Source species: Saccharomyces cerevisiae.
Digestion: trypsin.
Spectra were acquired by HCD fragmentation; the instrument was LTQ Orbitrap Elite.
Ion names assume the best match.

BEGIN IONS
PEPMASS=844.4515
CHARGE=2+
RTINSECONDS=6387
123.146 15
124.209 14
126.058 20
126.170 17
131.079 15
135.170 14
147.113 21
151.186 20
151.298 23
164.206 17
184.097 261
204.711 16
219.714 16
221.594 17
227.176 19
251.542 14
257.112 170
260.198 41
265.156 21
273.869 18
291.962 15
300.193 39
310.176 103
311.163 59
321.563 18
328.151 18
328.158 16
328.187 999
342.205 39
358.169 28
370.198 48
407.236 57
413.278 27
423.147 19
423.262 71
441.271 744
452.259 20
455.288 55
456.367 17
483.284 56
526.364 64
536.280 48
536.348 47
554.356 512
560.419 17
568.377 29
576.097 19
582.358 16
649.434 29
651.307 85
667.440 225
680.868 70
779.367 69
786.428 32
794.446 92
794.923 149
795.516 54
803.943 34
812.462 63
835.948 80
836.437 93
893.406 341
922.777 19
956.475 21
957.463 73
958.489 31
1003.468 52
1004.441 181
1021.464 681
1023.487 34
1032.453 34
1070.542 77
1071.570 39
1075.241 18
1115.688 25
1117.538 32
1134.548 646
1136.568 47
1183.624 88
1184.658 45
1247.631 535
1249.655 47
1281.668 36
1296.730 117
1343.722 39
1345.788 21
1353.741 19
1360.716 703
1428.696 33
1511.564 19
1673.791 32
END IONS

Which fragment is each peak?
147.11 (y1 +K) | 260.20 (y2 +L) | 407.24 (y3 +M(ox)) | 536.28 (y4 +E) | 651.31 (y5 +D) | 779.37 (y6 +Q) | 893.41 (y7 +N) | 1021.46 (y8 +Q) | 1134.55 (y9 +I) | 1247.63 (y10 +L) | 1360.72 (y11 +L) | 680.87 (y11++) | 794.92 (y12++ +K(succ)) | 328.19 (b2 +VK(succ)) | 441.27 (b3 +L) | 554.36 (b4 +L) | 667.44 (b5 +I) | 1281.67 (b10) | 1428.70 (b11 +M(ox)) | 957.46 (y8-CH4SO) | 1004.44 (y8-NH3) | 310.18 (b2-H2O) | 311.16 (b2-NH3) | 423.26 (b3-H2O) | 536.35 (b4-H2O) | 649.43 (b5-H2O) | 300.19 (a2) | 413.28 (a3) | 526.36 (a4) | 835.95 (precursor-NH3++) | 227.18 (internal LL) | 342.21 (internal K(succ)L) | 455.29 (internal K(succ)LL)

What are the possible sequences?
VK(succ)LLIQNQDEM(ox)LK
Probability: 0.85
Alternative assignments: VK(succ)ILIQNQDEM(ox)IK (prob. 0.10)
The I/L forms fit the peaks equally well.